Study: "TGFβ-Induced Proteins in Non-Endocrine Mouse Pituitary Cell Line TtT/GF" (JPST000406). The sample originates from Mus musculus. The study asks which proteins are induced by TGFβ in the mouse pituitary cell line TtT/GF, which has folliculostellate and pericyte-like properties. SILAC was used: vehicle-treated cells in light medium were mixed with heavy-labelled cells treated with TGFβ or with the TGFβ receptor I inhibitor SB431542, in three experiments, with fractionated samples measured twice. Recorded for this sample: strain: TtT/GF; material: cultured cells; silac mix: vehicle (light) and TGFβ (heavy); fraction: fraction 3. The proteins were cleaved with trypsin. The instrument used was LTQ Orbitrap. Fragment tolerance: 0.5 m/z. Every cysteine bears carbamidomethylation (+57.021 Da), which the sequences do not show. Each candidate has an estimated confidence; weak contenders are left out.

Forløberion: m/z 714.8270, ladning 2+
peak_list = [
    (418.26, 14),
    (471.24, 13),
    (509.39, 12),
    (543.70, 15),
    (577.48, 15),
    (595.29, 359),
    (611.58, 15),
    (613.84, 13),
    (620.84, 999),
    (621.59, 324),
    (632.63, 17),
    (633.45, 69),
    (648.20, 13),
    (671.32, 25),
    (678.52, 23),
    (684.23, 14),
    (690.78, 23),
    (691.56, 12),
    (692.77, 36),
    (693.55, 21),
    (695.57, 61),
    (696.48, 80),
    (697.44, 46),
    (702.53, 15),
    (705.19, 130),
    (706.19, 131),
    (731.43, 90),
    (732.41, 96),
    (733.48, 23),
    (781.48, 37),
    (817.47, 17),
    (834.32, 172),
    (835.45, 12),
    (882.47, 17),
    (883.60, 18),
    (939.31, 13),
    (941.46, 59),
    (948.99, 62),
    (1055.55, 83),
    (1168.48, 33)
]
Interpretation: YPLNCADPTSER(+6) - 0.99
Modifications: a heavy SILAC label on R12
Chemical formula: C53[13C]6H91N17O22S
Monoisotopic mass: 1427.6447 Da
Precursor mass error: -3.6 ppm
Matched intensity: 30%
Bond coverage: 6 of 11
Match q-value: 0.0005
Protein match: Tyrosine-protein phosphatase non-receptor type 11 (Ptpn11, P35235)
Organism: Mus musculus
Fragment annotation: 595.29 = y5; 834.32 = b7; 706.19 = p-H2O++; 1055.55 = y9; 633.45 = y11++; 941.46 = y8; 781.48 = y7; 1168.48 = y10; 835.45 = b7 iso1